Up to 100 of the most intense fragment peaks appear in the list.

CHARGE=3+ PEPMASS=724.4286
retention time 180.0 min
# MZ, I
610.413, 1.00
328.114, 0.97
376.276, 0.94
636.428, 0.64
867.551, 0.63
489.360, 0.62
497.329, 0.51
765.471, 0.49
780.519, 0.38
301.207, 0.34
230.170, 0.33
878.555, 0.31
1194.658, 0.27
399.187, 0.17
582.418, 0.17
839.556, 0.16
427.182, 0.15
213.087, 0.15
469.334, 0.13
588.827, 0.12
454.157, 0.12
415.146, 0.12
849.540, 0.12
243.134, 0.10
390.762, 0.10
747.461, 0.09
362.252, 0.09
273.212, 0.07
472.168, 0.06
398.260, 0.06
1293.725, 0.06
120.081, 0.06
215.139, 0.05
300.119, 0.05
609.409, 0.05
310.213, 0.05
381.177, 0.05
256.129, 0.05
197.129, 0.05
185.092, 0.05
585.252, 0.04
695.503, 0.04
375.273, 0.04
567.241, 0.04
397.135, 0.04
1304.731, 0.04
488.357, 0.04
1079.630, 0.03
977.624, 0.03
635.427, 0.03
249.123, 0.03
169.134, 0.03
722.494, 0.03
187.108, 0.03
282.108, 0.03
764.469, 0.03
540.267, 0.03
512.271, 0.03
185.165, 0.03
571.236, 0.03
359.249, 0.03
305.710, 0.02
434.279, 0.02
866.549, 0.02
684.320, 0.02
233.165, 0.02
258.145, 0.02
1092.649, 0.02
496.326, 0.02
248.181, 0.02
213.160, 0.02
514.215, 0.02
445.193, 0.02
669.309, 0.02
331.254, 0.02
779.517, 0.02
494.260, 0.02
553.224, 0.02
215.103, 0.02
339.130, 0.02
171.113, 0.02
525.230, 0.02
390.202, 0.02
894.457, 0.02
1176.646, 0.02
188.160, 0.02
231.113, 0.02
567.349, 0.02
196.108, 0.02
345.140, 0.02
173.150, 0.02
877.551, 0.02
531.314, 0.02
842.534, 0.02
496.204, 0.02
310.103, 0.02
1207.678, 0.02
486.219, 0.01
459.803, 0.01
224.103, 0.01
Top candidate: [TMT6plex]-APVILGSPDDVLEFLK[TMT6plex]
Certainty: almost certain
Lower-ranked matches: none
PTMs: a TMT 6/10/11-plex tag on the N-terminus and a TMT 6/10/11-plex tag on K16
Calculated monoisotopic mass: 2170.2655 Da
Mass error: -0.7 ppm
Intensity explained: 84%
Order not fixed by the main ion series: L5-G6
Marked peaks: immonium F (120.081) | int(PV-CO) (169.134) | int(LG) (171.113) | int(SP) (185.092) | int(VI-CO) (185.165) | int(DV-CO) (187.108) | int(PV) (197.129) | int(PD) (213.087) | int(VI) (213.160) | int(DV) (215.103) | int(LE-CO) (215.139) | tag ion (230.170) | int(LE) (243.134) | int(LGS) (258.145) | a1 (273.212) | int(SPD-H2O) (282.108) | int(SPD) (300.119) | b1 (301.207) | int(PVI) (310.213) | int(PDD) (328.114) | y1-NH3 (359.249) | y1 (376.276) | int(LEF) (390.202) | b2 (398.260) | int(SPDD) (415.146) | int(PDDV) (427.182) | a3 (469.334) | y2 (489.360) | b3 (497.329) | int(PDDVL) (540.267) | int(PVILGS) (567.349) | a4 (582.418) | b4 (610.413) | y3 (636.428) | int(PDDVLE) (669.309) | y4-H2O (747.461) | y4 (765.471) | b6 (780.519) | a7 (839.556) | b7-H2O (849.540) | b7 (867.551) | y5 (878.555) | y6 (977.624) | b9 (1079.630) | y7 (1092.649) | b10-H2O (1176.646) | b10 (1194.658) | y8 (1207.678) | b11 (1293.725) | y9 (1304.731)

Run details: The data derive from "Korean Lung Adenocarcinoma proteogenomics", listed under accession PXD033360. The sample analysed here came from Homo sapiens. Sample conditions: material: lung tissue; clinical group: never-smoker lung adenocarcinoma without EGFR or ALK alteration; extract: tryptic peptides, high-pH reversed-phase fraction, global proteome; fraction: 9. Enzyme used for proteolysis: trypsin. MS/MS on Q Exactive, fragmentation by HCD.